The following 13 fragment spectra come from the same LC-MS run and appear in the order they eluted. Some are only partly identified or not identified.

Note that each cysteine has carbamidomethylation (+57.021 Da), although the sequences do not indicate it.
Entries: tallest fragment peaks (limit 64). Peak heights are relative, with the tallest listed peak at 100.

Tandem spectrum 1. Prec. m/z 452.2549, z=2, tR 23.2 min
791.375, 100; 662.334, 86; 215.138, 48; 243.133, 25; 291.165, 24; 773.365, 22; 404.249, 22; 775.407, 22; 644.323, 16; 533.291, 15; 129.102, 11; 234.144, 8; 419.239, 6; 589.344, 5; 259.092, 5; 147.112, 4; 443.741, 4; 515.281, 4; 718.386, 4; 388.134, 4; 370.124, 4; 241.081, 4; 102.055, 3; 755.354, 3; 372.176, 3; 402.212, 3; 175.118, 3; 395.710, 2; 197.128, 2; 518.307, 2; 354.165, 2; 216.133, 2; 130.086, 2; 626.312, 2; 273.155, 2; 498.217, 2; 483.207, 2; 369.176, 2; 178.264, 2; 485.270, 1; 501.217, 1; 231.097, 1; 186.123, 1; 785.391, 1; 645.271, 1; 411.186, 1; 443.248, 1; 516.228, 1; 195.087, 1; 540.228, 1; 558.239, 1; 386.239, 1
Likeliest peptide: KGEAVPFR [strong]
Modifications: none
Formula: C41H66N12O11
Intensity explained: 11%
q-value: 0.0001
From protein: Calcium-transporting ATPase (ATP2B4, A0A096MW85)
Location: 608-615
Assignments:
- 775.41: y7
- 419.24: y3
- 589.34: y5
- 443.74: prec-NH3++
- 718.39: y6
- 102.06: immonium E
- 402.21: y3-NH3
- 175.12: y1
- 518.31: y4
- 369.18: b4-NH3
- 485.27: b5
- 186.12: b2
- 443.25: prec-H2O++

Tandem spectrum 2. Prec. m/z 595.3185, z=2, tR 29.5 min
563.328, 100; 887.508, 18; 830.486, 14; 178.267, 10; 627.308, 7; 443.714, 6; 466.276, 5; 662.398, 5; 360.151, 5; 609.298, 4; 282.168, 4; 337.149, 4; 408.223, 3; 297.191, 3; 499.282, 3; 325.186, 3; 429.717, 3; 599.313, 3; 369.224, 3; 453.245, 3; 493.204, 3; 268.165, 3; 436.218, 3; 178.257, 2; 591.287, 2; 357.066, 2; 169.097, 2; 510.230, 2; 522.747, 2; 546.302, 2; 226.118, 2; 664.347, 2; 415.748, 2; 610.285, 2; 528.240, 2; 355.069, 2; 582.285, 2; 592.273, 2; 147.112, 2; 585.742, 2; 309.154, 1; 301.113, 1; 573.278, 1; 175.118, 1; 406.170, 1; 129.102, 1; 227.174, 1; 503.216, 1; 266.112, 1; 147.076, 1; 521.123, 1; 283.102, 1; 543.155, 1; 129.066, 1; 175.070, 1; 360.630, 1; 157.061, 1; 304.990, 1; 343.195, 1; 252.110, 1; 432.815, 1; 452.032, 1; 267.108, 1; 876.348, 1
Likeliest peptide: SSQGPAVPPPPR [very strong]
Modifications: none
Formula: C52H84N16O16
Intensity explained: 68%
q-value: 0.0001
From protein: Transmembrane protein 163 (TMEM163, A0A096NDI7)
Location: 11-22
Assignments:
- 563.33: y5
- 887.51: y9
- 830.49: y8
- 627.31: b7
- 466.28: y4
- 662.40: y6
- 360.15: b4
- 609.30: b7-H2O
- 325.19: internal GPAV
- 599.31: a7
- 369.22: y3
- 268.17: internal PAV
- 169.10: internal PA
- 510.23: b6-H2O
- 546.30: y5-NH3
- 226.12: internal GPA
- 415.75: y8++
- 610.29: b7-NH3
- 528.24: b6
- 175.12: y1
- 147.08: a2
- 175.07: b2
- 157.06: b2-H2O

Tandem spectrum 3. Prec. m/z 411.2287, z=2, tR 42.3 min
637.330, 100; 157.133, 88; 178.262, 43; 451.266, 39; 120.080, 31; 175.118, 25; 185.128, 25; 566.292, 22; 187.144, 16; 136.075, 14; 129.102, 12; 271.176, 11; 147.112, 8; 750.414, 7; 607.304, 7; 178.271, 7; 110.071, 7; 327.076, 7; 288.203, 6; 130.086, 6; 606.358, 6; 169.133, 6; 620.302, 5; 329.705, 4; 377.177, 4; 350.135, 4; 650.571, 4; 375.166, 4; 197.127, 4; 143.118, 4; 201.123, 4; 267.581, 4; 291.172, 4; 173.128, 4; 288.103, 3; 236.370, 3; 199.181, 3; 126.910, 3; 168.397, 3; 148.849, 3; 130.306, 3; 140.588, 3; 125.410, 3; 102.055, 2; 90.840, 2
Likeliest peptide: AIADYLR [moderate]; alternatively ALADYIR [very weak]
These differ only by I and L, which have the same mass.
Assignments (top candidate):
- 637.33: y5
- 157.13: a2
- 451.27: y3
- 175.12: y1
- 185.13: b2
- 566.29: y4
- 136.08: immonium Y
- 271.18: y2-NH3
- 750.41: y6
- 288.20: y2
- 620.30: y5-NH3
- 350.14: internal ADY

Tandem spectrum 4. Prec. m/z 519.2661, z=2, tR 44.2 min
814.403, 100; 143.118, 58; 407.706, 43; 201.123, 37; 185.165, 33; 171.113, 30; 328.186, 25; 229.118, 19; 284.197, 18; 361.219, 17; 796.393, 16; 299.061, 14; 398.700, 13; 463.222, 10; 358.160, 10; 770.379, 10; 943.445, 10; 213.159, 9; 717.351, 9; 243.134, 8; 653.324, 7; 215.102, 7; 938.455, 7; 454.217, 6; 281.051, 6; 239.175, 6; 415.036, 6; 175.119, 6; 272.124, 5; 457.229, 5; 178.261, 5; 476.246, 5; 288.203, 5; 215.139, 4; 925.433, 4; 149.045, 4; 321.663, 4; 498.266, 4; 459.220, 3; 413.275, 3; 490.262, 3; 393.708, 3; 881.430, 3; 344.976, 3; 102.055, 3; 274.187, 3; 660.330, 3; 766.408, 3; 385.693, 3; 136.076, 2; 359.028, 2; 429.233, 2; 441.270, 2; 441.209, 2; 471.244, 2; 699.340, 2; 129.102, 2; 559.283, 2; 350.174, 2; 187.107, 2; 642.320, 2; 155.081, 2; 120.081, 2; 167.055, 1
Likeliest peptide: VGDLYSDLR [strong]
Modifications: none
Formula: C45H72N12O16
Intensity explained: 7%
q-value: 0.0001
From protein: Spectrin beta chain (SPTBN2, A0A096MRI4)
Location: 78-86
Assignments:
- 653.32: y5
- 938.46: y8
- 175.12: y1
- 272.12: b3
- 288.20: y2
- 490.26: y4
- 881.43: y7
- 766.41: y6
- 136.08: immonium Y
- 129.10: a2

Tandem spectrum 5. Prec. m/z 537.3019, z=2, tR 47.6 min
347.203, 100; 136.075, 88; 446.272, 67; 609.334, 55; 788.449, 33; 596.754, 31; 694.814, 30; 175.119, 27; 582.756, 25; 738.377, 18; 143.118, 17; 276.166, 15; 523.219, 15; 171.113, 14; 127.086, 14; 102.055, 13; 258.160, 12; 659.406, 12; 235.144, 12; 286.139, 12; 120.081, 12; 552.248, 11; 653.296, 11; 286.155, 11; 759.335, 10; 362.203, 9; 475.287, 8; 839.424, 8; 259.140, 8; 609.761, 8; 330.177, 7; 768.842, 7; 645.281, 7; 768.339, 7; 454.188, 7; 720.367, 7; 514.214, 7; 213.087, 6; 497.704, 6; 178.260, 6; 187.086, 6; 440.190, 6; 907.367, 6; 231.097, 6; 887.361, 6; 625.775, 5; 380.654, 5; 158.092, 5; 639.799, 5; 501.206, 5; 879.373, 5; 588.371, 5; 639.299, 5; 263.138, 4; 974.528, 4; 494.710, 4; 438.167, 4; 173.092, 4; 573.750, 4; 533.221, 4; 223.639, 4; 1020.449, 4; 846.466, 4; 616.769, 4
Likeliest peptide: VWEAIISQK [strong]
Modifications: none
Formula: C50H80N12O14
Intensity explained: 12%
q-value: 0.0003
From protein: Phosphodiesterase (PDE2A, A0A2I3MVC2)
Location: 108-116
Assignments:
- 788.45: y7
- 102.06: immonium E
- 258.16: a2
- 659.41: y6
- 286.16: b2
- 362.20: y3
- 475.29: y4
- 588.37: y5
- 974.53: y8
Likely interfering peptide: VADPDHDHTGFLTEYVATR/4 at m/z 536.76, with b2 171.11, y1 175.12, y2 276.17, b3 286.14, y3 347.20, y4 446.27, y5 609.33, y6 738.38, y7 839.42, b8 887.36

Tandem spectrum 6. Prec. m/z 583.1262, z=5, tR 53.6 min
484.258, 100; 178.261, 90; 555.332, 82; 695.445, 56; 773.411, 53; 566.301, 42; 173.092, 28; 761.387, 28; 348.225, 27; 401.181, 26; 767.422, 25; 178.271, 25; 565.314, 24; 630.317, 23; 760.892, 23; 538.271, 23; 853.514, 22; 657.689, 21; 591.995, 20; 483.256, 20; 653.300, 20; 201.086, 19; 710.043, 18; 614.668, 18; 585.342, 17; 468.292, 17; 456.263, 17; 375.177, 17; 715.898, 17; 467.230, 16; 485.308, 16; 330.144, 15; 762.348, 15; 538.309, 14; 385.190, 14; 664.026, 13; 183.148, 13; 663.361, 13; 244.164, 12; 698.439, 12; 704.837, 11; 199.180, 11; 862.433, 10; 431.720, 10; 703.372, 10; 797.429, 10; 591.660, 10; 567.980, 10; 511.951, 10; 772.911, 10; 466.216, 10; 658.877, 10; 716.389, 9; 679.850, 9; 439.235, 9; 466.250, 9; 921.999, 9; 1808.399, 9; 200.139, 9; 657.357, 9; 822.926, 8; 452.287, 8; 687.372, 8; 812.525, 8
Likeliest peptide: RGDHPWIPKPVHIPAASQASAPILGAPK [strong]
Modifications: none
Formula: C134H211N39O34
Intensity explained: 21%
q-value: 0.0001
From protein: Microtubule associated protein 6 (MAP6, A0A8I5NZJ8)
Location: 169-196
Assignments:
- 695.45: y7
- 348.23: y7++
- 767.42: b13++
- 853.51: y9
- 592.00: b16+++ iso1
- 375.18: b6++
- 485.31: y5
- 663.36: b18+++
- 244.16: y2
- 862.43: b7
- 431.72: b7++
- 591.66: b16+++
- 567.98: b15+++
- 511.95: b13+++
- 466.22: b4
- 922.00: b17-NH3++

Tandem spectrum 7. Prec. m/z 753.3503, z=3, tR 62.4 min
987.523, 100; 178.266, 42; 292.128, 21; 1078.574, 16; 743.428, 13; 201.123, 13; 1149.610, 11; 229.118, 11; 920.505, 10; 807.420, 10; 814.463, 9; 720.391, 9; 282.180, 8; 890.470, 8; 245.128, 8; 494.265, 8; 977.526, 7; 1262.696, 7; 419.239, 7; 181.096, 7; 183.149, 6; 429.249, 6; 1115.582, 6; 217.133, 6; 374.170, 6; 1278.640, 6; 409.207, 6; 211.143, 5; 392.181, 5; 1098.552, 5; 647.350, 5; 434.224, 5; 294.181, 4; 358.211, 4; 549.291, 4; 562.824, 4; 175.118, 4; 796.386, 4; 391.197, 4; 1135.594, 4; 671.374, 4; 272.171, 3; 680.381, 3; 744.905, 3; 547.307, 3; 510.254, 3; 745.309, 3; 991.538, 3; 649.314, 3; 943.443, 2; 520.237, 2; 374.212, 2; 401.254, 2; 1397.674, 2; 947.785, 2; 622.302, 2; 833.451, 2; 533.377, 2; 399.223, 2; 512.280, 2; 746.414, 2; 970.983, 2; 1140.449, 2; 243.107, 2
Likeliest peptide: GENQGQTFTCGSALSPITDFK [strong]
Modifications: only the fixed ones
Formula: C96H148N26O35S
Intensity explained: 15%
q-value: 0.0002
From protein: A-type potassium channel modulatory protein DPP6 (DPP6, A0A2I3MY52)
Location: 725-745
Assignments:
- 1078.57: y10
- 920.51: y8
- 807.42: y7
- 720.39: y6
- 409.21: y3
- 392.18: y3-NH3
- 294.18: y2
- 391.20: y3-H2O
- 1135.59: y11
- 510.25: y4
- 991.54: y9
Likely interfering peptide: EVYQPGSVLDFPR/2 at m/z 753.88, with y1 175.12, b2 229.12, y2 272.17, y3 419.24, b4 520.24, y5 647.35, y6 746.41, y7 833.45, y8 890.47, y9 987.52, y10 1115.58, y11 1278.64

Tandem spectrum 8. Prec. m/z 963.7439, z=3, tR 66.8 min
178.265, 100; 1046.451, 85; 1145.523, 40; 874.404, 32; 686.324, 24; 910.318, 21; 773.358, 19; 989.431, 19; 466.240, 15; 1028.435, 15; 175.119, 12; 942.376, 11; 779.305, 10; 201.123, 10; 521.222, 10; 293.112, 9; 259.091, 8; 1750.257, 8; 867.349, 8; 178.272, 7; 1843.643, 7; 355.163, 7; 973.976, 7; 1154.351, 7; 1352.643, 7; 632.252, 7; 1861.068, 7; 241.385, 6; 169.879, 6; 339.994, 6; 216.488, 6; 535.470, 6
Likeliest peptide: EVYEEEYGSSLEDDVVGDTSGYYQR [strong]
Modifications: none
Formula: C124H177N29O51
Intensity explained: 60%
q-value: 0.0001
From protein: Annexin (ANXA5, A0A2I3MLS4)
Location: 293-317
Assignments:
- 1046.45: y9
- 1145.52: y10
- 874.40: y7
- 686.32: y5
- 773.36: y6
- 989.43: y8
- 466.24: y3
- 1028.44: y9-H2O
- 175.12: y1
- 942.38: b7
- 779.31: b6
- 201.12: a2
- 521.22: b4
- 293.11: internal YE
- 259.09: internal EE
- 632.25: b5-H2O

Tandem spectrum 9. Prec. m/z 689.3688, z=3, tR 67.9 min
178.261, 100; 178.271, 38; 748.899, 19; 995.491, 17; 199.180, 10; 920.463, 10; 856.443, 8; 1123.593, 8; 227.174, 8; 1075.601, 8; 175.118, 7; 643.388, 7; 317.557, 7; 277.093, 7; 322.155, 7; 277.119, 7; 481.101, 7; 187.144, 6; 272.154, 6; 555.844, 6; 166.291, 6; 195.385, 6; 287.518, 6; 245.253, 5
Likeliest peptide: LLEVDPYLKPYAVDFQR [strong]
Modifications: none
Formula: C98H148N22O27
Intensity explained: 25%
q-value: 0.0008
From protein: 1,4-alpha-glucan-branching enzyme (GBE1, A0A096NQ25)
Location: 31-47
Assignments:
- 748.90: y12++
- 995.49: y8
- 199.18: a2
- 920.46: y15++
- 1123.59: y9
- 227.17: b2
- 175.12: y1

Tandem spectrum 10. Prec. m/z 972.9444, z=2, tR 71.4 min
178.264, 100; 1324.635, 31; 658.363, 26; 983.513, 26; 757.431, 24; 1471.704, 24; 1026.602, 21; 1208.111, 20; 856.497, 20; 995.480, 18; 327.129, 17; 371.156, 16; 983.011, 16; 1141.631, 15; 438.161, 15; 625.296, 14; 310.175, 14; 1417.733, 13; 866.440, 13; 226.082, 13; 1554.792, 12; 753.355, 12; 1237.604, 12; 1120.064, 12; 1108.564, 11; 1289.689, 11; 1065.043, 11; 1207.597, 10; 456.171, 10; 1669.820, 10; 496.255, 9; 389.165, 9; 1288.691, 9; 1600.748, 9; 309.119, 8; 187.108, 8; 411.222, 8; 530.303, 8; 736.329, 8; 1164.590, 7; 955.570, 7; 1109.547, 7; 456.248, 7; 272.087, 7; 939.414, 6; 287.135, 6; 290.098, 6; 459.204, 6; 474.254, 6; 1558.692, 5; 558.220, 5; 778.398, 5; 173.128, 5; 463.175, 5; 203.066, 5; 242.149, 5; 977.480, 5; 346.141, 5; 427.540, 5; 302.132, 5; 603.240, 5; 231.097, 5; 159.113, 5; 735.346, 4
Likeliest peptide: ENTEFSELELQEWYK [very strong]
Modifications: none
Formula: C88H125N19O31
Intensity explained: 29%
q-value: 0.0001
From protein: Neuron-specific calcium-binding protein hippocalcin (HPCA, A0A2I3LNA7)
Location: 18-32
Assignments:
- 1324.64: y10
- 1471.70: y11
- 995.48: y7
- 327.13: b3-H2O
- 625.30: y4
- 310.18: y2
- 866.44: y6
- 226.08: b2-H2O
- 753.36: y5
- 1237.60: y9
- 1108.56: y8
- 456.17: b4-H2O
- 496.26: y3
- 1600.75: y12
- 736.33: y5-NH3
- 459.20: internal SELE
- 603.24: b5-H2O
- 735.35: y5-H2O
Likely interfering peptide: VSDSISAQYPVVDHEFDAVVVGAGGAGLR/3 at m/z 972.49, with b2 187.11, b3 302.13, b4 389.17, y6 530.30, y8 658.36, y9 757.43, y10 856.50, y11 955.57, y12 1026.60, y13 1141.63, y14 1288.69, y15 1417.73, y16 1554.79, y17 1669.82

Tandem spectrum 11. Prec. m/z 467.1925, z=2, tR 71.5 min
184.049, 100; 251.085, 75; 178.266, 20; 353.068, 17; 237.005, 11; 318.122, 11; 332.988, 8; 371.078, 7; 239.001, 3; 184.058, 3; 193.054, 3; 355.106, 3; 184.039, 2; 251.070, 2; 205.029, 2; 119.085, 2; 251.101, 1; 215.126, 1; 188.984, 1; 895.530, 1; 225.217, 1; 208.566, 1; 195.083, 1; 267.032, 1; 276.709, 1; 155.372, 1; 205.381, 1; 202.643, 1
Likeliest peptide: SYETM(+15.99)MR [very weak]; alternatively SYETMM(+15.99)R [very weak]
Too few site-determining ions to place the modification firmly.
Assignments (top candidate):
- 251.10: b2

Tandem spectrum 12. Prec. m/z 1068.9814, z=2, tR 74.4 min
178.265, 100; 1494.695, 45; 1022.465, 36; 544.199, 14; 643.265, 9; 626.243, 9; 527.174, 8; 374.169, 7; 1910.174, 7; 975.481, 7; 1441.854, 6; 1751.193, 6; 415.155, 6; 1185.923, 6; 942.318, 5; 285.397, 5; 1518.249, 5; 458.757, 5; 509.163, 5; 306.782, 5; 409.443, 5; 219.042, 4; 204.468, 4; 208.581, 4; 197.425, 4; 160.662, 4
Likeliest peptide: DGNQEVPFEVPELYEDEK [weak]
Assignments:
- 1494.70: y12
- 1022.47: y8
- 544.20: b5
- 643.27: b6
- 626.24: b6-NH3
- 527.17: b5-NH3
- 374.17: internal PFE
- 415.16: b4

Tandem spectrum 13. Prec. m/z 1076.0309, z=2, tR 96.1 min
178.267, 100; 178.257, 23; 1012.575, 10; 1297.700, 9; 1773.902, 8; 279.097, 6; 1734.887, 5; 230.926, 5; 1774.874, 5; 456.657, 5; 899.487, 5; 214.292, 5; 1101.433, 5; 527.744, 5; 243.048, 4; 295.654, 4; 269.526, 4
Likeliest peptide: DYVPDTYADVIEALSNPIR [strong]
Modifications: none
Formula: C96H147N23O33
Intensity explained: 19%
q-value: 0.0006
From protein: 1-phosphatidylinositol 4,5-bisphosphate phosphodiesterase (PLCB1, A0A096NVH5)
Location: 797-815
Assignments:
- 1012.58: y9
- 1297.70: y12
- 1773.90: y16
- 279.10: b2
- 899.49: y8

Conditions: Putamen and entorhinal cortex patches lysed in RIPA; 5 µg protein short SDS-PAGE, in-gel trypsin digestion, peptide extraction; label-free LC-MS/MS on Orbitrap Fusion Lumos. The sample: organism: Papio (baboon). Proteins were digested with trypsin. Tandem mass spectra were obtained on Orbitrap Fusion Lumos by means of HCD fragmentation.